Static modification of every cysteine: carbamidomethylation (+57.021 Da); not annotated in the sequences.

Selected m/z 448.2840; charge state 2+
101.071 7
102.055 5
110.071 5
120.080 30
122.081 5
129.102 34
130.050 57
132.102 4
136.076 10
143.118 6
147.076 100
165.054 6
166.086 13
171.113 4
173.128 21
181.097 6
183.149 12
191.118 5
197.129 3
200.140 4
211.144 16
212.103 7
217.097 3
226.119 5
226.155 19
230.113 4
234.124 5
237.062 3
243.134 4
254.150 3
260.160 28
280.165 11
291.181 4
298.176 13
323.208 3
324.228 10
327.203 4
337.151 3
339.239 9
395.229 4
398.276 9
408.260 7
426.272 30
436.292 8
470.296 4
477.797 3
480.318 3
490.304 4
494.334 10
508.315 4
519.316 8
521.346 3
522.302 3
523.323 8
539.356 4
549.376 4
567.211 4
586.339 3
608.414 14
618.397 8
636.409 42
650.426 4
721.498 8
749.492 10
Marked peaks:
147.076 y1 +Q
260.160 y2 +I
470.296 y4 +PI
226.155 b2 +KP
327.203 b3 +T
426.272 b4 +V
523.323 b5 +P
636.409 b6 +I
749.492 b7 +I
130.050 y1-NH3
243.134 y2-NH3
408.260 b4-H2O
618.397 b6-H2O
398.276 a4
608.414 a6
721.498 a7
183.149 int PI-CO
197.129 int VP
211.144 int PI
280.165 int PTV-H2O
298.176 int PTV
324.228 int PII
395.229 int PTVP
508.315 int PTVPI
101.071 Imm-Q
Rank 1: KPTVPIIQ (99%)
Modifications: none
Calculated monoisotopic mass: 894.5539 Da
Mass error: -0.5 ppm
Bond coverage: 6 of 7
Taxon: Caenorhabditis elegans
Measured neutral mass: 894.553 Da

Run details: Sample from Caenorhabditis elegans. The sample: strain: syp-4::ha(ie29); gfp::cosa-1(meIs8); genotype: HA-tagged SYP-4, GFP-tagged COSA-1; material: meiotic nuclei from germline; time: young adult (48 hours after L1); medium: peptone-enriched nematode growth medium with E. coli OP50; treatment: bait: anti-HA antibody (SYP-4::HA); extract: anti-HA immunoprecipitation, in-gel digestion. Digestion of the proteins employed chymotrypsin.